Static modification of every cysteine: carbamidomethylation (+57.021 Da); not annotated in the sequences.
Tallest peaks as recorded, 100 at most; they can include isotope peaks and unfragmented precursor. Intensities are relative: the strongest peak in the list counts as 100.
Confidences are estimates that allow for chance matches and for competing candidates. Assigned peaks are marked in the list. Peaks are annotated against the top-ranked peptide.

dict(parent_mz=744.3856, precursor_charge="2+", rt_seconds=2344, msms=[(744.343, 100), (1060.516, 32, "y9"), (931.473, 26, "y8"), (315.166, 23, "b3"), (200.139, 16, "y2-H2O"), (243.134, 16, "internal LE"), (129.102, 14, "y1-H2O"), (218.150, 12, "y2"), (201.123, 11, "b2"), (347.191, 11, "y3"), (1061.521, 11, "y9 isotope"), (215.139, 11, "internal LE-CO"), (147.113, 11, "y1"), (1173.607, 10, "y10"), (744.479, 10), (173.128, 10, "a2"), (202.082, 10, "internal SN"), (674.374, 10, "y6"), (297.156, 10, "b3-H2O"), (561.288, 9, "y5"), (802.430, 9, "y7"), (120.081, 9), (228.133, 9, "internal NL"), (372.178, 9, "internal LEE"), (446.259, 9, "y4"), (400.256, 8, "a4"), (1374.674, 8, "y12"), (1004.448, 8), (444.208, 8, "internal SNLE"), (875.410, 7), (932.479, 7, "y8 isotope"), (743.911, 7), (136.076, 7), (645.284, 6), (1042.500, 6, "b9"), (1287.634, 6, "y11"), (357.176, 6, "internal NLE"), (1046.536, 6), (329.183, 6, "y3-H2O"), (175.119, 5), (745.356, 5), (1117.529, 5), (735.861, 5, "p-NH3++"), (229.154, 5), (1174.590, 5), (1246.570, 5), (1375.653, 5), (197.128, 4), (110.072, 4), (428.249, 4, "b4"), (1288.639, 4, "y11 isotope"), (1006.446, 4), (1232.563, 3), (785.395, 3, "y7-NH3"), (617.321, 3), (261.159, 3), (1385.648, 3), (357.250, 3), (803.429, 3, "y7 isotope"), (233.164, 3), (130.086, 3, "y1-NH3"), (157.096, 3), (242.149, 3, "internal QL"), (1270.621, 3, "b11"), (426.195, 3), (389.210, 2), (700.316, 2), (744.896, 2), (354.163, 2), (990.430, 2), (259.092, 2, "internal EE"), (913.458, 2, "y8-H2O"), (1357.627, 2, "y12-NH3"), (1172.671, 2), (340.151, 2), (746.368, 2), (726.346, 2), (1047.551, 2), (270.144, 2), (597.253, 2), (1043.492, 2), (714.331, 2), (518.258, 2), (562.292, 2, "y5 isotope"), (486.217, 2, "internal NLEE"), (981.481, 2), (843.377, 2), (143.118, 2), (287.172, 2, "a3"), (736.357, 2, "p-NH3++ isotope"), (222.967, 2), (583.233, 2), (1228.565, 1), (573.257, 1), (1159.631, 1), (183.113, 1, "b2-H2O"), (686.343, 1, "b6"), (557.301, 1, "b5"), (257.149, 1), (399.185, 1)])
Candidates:
  ISNLEEQLDVEAK, probability 0.99
Formula: C63H106N16O25
Monoisotopic mass: 1486.7515 Da
Mass error: +3.5 ppm
Share of listed intensity explained: 59%
Neutral mass: 1486.757 Da

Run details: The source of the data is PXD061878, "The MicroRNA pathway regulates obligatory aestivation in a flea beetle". This sample is of Psylliodes chrysocephalus origin. Recorded for this sample: material: whole body, adult females (pool of 4). Protease used: trypsin. Instrument = Q Exactive; fragmentation = HCD.